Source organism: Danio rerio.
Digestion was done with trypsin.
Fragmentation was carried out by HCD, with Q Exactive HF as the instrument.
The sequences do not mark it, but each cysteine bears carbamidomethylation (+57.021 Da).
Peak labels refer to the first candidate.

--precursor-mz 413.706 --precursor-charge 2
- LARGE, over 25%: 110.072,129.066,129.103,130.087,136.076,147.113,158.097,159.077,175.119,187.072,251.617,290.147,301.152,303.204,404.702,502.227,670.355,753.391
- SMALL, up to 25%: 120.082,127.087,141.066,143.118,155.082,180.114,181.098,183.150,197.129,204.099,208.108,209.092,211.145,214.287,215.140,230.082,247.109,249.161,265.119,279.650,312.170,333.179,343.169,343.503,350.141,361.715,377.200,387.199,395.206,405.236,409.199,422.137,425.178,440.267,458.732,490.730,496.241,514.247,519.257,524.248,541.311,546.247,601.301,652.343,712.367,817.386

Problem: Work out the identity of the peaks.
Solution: y1 (175.12) | y2 (290.15) | y4 (502.23) | y4++ (251.62) | y5 (601.30) | y5++ (301.15) | b2-H2O (208.11) | b2-NH3 (209.09) | b5-H2O (519.26) | parent-H2O++ (404.70)

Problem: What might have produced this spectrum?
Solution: QPVPDDR - probable

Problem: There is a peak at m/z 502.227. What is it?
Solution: Ion: y4. m/z: 502.227. Corresponds to the last 4 residues (PDDR), charge 1+.

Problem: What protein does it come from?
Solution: Cytochrome P450 2K22 (cyp2k22, A0AC58J0Y3), residues 347 to 353.